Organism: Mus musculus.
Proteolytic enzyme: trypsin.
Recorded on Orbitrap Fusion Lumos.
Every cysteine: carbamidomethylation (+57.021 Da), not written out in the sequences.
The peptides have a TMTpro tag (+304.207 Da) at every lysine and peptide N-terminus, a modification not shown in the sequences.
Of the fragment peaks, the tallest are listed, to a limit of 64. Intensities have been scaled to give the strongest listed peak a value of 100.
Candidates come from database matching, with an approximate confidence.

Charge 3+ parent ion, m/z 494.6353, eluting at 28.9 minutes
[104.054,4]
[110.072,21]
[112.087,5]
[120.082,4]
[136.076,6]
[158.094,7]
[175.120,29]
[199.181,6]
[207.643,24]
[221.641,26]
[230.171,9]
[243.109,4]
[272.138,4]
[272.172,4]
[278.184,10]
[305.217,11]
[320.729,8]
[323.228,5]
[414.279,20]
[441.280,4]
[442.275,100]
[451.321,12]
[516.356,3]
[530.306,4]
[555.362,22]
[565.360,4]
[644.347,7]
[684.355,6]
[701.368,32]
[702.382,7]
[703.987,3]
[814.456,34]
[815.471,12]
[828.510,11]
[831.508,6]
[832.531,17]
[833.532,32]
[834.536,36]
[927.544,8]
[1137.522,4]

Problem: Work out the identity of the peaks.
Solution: 175.12 -> y1 +R, 530.31 -> y4 +NQI, 644.35 -> y5 +N, 701.37 -> y6 +G, 814.46 -> y7 +L, 927.54 -> y8 +I, 442.28 -> b1 +H, 221.64 -> b1++, 555.36 -> b2 +L, 278.18 -> b2++, 158.09 -> y1-NH3, 414.28 -> a1, 243.11 -> internal NQ, 110.07 -> imm H, 112.09 -> imm R-NH3, 305.22 -> whole tag

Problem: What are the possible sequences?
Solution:
- HLILGNNQIR [firm, 99%]

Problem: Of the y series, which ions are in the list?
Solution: y1, y4, y5, y6, y7 and y8.

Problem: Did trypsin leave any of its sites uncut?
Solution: Missed sites: 0.